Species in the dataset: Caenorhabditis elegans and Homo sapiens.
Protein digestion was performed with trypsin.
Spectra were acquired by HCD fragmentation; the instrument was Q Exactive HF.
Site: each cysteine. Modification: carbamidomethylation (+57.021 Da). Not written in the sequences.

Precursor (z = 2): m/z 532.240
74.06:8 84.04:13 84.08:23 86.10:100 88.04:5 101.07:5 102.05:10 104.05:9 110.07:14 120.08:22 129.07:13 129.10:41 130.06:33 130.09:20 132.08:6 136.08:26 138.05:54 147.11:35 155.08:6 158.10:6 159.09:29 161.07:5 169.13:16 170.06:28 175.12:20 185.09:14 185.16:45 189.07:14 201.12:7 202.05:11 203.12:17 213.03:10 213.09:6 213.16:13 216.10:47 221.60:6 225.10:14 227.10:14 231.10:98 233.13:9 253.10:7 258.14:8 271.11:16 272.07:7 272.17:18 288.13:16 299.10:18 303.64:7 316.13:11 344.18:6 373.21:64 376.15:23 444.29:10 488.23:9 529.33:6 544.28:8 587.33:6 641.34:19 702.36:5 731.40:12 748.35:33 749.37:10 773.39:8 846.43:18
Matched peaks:
147.11 y1 +K
373.21 y3 +PE
488.23 y4 +D
748.35 y6 +PY
316.13 b2 +WE
129.10 y1-H2O
130.09 y1-NH3
258.14 y2-H2O
288.13 a2
376.15 int(PYD)
84.04 imm. E-H2O
84.08 imm. K-NH3
88.04 imm. D
102.05 imm. E
136.08 imm. Y
159.09 imm. W
First choice: WEPYDPEK (firm)
PTMs: none; Molecular formula: C50H66N10O16; Intensity explained: 30%; Cleavages seen: 4 of 7; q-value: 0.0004; Protein: Protein FAM50A (FAM50A, Q14320); Protein positions: 324-331; Protein's organism: Homo sapiens; Neutral mass: 1062.465 Da; Residues whose order the peaks leave open: W1-E2, P3-Y4, P6-E7